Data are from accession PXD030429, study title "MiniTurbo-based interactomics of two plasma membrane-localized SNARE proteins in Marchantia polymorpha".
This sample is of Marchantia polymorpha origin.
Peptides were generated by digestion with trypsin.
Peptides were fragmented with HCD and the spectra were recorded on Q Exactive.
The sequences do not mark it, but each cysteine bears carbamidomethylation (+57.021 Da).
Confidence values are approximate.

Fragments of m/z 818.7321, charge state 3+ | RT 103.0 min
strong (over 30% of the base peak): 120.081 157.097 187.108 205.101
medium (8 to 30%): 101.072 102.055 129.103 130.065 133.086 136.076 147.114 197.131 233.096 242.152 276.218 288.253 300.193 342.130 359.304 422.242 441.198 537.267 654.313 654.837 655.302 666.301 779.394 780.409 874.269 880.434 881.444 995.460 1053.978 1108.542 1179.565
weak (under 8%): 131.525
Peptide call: TMPEDVNVLEFALDTIEDFQK
How sure: high
Alternative assignments: none found
Modifications: none; Formula: C109H168N24O38S; Precursor mass error: +3.0 ppm; Intensity explained: 53%; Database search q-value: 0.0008; Species: Marchantia polymorpha; Precursor neutral mass: 2453.174 Da
Ions assigned:
* 101.072 = imm(Q)
* 102.055 = imm(E)
* 120.081 = imm(F)
* 129.103 = y1-H2O
* 147.114 = y1
* 205.101 = a2
* 233.096 = b2
* 342.130 = internal PED
* 422.242 = y3
* 441.198 = internal PEDV
* 537.267 = y4
* 654.313 = internal PEDVNV
* 654.837 = y11-H2O++
* 666.301 = y5
* 779.394 = y6
* 880.434 = y7
* 995.460 = y8
* 1108.542 = y9